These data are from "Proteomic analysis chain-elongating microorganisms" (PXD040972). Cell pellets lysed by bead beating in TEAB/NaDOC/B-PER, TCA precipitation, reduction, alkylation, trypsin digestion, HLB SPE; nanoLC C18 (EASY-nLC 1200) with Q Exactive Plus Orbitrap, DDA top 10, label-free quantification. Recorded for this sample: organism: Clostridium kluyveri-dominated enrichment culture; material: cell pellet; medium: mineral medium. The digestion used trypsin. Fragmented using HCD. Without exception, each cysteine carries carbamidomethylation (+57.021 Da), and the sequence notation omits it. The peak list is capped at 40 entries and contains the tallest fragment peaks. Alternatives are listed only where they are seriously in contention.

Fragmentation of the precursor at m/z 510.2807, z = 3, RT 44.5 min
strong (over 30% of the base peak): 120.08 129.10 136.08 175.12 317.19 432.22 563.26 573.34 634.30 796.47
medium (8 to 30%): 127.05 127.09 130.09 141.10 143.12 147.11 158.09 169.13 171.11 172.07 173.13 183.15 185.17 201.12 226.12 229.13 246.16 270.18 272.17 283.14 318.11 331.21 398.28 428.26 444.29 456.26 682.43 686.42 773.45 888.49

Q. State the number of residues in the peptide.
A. Residues: 16.

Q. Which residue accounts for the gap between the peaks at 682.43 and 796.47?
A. Observed 114.04, residue mass 114.04, matched to asparagine (N).

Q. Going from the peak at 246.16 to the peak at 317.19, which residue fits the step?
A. A residue mass of 71.04, that of alanine (A), matches the observed gap of 71.03.

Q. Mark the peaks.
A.
mz,ion
634.30,y6
563.26,y5
317.19,y3
432.22,y4
175.12,y1
796.47,b9
158.09,y1-NH3
143.12,int VA-CO
398.28,b4
682.43,b8
171.11,int VA
270.18,int VAV
318.11,int AMD
141.10,b3-H2O^2
229.13,y2-NH3
172.07,int GN
246.16,y2

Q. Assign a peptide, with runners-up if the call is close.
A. KVAVIGGGNVAMDAAR
Match confidence: confident